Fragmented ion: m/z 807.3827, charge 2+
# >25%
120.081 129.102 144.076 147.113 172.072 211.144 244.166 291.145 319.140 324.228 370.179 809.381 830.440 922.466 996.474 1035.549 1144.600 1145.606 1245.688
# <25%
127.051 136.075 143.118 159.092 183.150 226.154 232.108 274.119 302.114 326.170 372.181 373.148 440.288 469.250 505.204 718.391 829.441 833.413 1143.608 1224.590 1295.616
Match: (cam)-NFADIYDAWQSVK
Estimated confidence: 75%
Could also be: none of these (25%)
Neutral mass: 1612.751 Da
Ion assignments: [(147.113, "y1"), (718.391, "y6"), (833.413, "y7"), (996.474, "y8"), (1224.590, "y10"), (1295.616, "y11"), (172.072, "b1"), (319.140, "b2"), (505.204, "b4"), (129.102, "y1-H2O"), (302.114, "b2-NH3"), (373.148, "b3-NH3"), (144.076, "a1"), (291.145, "a2"), (120.081, "imm F"), (136.075, "imm Y"), (159.092, "imm W")]

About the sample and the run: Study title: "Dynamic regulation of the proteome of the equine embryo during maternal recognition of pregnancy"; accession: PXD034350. This sample is of Equus caballus origin. Protein digestion was performed with trypsin. These are HCD spectra acquired on Q Exactive HF.